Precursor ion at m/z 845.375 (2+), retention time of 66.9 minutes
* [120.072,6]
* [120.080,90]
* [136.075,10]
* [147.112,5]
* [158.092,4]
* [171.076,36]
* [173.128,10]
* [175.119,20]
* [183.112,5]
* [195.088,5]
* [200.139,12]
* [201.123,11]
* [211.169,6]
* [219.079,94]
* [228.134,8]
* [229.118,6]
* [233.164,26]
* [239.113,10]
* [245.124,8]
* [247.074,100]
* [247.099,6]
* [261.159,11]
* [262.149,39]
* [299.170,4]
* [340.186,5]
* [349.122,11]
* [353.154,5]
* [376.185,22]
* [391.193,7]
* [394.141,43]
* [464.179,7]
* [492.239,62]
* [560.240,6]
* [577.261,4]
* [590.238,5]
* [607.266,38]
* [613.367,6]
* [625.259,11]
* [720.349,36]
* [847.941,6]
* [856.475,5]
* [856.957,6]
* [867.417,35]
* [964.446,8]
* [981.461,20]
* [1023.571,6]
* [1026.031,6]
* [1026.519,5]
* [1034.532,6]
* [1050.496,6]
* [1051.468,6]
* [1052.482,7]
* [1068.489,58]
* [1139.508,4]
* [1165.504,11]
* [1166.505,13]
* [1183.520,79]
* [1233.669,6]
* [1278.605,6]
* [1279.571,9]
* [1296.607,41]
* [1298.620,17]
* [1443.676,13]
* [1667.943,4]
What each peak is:
- 175.12: y1
- 262.15: y2
- 391.19: y3
- 492.24: y4
- 607.27: y5
- 720.35: y6
- 867.42: y7
- 981.46: y8
- 1068.49: y9
- 1183.52: y10
- 1296.61: y11
- 1443.68: y12
- 247.07: b2
- 394.14: b3
- 158.09: y1-17
- 245.12: y2-17
- 590.24: y5-17
- 1051.47: y9-17
- 1165.50: y10-18
- 1279.57: y11-17
- 219.08: a2
- 201.12: int. LD-28
- 229.12: int. LD
- 233.16: int. FL-28
- 261.16: int. FL
- 376.19: int. FLD
- 464.18: int. DSNF
- 120.08: F immonium
- 1166.51: y10-18 13C
Top hit: DMFLDSNFLDTESR (confidence 0.99)
Modified residues: none
Calculated mass: 1688.7352 Da
Matched intensity: 77%
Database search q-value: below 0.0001
Source protein: mitogen-activated protein kinase kinase kinase (MAP3K5, A0A8C0M897)
Protein positions: 391-404
Neutral mass: 1688.735 Da

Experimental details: Sample from Canis lupus familiaris. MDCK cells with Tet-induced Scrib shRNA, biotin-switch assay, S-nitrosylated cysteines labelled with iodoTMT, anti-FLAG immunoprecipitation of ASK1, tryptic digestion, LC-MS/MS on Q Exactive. Sample conditions: strain: MDCK; material: cells; genotype: FLAG-tagged ASK1 stable expression with tetracycline-inducible Scrib shRNA; extract: biotin switch, anti-FLAG immunoprecipitation of ASK1, trypsin digest. Proteolysis was carried out with trypsin. MS/MS acquired on Q Exactive.